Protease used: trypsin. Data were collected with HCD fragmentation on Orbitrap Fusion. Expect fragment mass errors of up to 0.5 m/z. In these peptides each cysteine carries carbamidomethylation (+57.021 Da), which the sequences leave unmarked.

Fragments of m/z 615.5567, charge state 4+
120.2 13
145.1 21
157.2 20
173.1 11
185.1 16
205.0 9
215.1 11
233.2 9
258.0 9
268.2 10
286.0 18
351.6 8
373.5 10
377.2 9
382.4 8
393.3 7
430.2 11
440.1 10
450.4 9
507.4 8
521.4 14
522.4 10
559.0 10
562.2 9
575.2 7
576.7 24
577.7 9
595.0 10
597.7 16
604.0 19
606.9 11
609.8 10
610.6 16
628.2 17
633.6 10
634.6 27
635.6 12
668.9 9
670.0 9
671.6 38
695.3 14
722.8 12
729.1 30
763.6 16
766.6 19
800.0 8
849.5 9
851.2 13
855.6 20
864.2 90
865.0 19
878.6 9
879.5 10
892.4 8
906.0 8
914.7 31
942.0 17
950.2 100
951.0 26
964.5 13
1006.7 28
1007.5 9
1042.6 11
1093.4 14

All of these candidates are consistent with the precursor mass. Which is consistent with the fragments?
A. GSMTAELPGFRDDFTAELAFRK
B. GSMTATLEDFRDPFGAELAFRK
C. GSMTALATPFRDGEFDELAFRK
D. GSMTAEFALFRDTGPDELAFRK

Answer: C

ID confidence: 0.99
Fragment ions: 950.2: y16++, 864.2: y14++, 671.6: y17+++, 914.7: y15++, 729.1: y19+++, 1006.7: y17++, 634.6: y5, 576.7: y14+++, 145.1: b2, 763.6: y6, 521.4: y4, 695.3: y18+++, 120.2: imm(F), 635.6: y5 13C, 430.2: b5-H2O, 440.1: y7++, 878.6: y7, 450.4: y3, 377.2: b4, 382.4: y6++